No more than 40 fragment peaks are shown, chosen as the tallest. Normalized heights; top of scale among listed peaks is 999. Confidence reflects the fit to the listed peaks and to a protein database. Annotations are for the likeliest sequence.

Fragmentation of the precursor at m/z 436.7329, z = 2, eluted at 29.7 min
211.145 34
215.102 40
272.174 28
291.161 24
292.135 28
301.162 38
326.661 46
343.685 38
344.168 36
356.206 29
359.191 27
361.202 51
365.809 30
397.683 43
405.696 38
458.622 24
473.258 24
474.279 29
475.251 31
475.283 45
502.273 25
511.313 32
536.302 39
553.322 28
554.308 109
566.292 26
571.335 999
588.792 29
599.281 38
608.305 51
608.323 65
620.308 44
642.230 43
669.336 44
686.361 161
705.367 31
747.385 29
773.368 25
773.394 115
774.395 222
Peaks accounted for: 571.335 y4, 686.361 y5, 773.394 y6, 554.308 y4-NH3, 361.202 y2, 669.336 y5-NH3, 343.685 y5++, 344.168 y2-NH3, 211.145 internal PL, 474.279 y3, 553.322 y4-H2O
Best match: VSDPLWR
Reliability: 99%
Mods: none
Chemical formula: C40H61N11O11
Mass error: -4.5 ppm
Explained intensity: 58%
Bonds covered: 5 of 6
Source protein: Leucyl aminopeptidase (CCNA_03032, A0A0H3CDR6)
Position in protein: 375-381
Species: Caulobacter vibrioides
Precursor neutral mass: 871.451 Da
Residues whose order the peaks leave open: W6-R7

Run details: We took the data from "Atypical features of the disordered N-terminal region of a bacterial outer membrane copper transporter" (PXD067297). Organism: Caulobacter vibrioides NA1000. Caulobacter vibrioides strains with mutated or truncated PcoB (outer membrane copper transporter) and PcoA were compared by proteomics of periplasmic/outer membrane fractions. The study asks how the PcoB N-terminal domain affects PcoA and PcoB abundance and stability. Sample conditions: strain: NA1000; medium: PYE. Proteins were digested with trypsin. Spectrometer: timsTOF Pro.